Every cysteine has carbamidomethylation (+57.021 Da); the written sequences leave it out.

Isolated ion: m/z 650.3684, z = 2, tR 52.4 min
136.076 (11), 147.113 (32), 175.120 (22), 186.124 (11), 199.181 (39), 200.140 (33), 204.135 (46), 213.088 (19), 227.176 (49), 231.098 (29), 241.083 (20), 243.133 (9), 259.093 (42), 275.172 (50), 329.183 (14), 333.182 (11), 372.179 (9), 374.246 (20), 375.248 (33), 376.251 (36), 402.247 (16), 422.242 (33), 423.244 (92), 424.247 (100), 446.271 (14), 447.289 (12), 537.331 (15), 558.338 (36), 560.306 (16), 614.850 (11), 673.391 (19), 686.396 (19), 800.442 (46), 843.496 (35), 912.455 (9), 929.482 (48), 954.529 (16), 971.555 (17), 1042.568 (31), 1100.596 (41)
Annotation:
y1 +K: 147.11
y3 +GE: 333.18
y5 +NL: 560.31
y6 +L: 673.39
y8 +GI: 843.50
y9 +Q: 971.56
y10 +E: 1100.60
y11^2 +K: 614.85
b2 +AK: 200.14
b3 +E: 329.18
y9-NH3: 954.53
Putative IDs:
1. AKEQGILNLGEK, fairly confident
PTMs: none | Error: +2.2 ppm | Share of listed intensity explained: 21% | Backbone bonds with an ion: 8 of 11 | Source protein: PCI domain-containing protein (101735320, A0A8R2G7Z2) | Residues: 44-55 | Taxon: Bombyx mori | Neutral mass: 1298.722 Da | Residues whose order the peaks leave open: G5-I6, N8-L9, G10-E11

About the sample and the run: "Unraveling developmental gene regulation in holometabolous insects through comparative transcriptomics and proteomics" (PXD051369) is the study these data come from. The sample originates from Bombyx mori. Conditions of this sample: material: whole animal; time: pupa, day 3 post-pupation; stage: pupa. Protein cleavage by trypsin. Recorded with HCD fragmentation (instrument: Orbitrap Exploris 480).